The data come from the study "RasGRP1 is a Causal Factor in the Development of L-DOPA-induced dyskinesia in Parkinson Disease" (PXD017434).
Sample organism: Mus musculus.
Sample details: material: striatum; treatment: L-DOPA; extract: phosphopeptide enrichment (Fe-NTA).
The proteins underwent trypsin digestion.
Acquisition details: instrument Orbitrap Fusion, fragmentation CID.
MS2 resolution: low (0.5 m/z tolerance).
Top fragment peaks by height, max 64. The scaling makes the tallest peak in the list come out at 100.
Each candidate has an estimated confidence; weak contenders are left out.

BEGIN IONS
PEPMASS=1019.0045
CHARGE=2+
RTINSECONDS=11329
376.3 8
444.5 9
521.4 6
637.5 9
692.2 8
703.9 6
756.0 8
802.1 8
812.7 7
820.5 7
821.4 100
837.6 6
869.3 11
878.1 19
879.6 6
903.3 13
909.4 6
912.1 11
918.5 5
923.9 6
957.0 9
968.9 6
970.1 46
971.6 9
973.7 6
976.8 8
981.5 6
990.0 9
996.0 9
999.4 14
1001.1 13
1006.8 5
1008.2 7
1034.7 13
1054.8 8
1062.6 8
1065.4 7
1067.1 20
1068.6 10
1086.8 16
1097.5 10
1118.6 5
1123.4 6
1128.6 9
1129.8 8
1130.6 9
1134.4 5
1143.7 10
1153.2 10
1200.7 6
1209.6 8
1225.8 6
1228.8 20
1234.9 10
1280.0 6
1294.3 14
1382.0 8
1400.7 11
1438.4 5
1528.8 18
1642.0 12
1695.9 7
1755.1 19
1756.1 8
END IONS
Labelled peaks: y5 637.5, y7 837.6, b2 444.5, b7 999.4, b8 1086.8, b9 1200.7, b11 1400.7, b12 1528.8, b13 1642.0, b14 1755.1, y7-NH3 820.5, b7-H2O 981.5, b8-H2O 1068.6, a7 971.6, precursor-H3PO4++ 970.1, b14 isotope 1756.1
First choice: [TMT6plex]-LTPAEEESNSLQLLS[Phospho]P - almost certain, 99%
Calculated mass: 2035.9918 Da
Precursor error: +1.3 ppm
Share of listed intensity explained: 29%
Bond coverage: 8 of 15
Protein match: Metaxin (Mtx3, D3YTP3)
Species: Mus musculus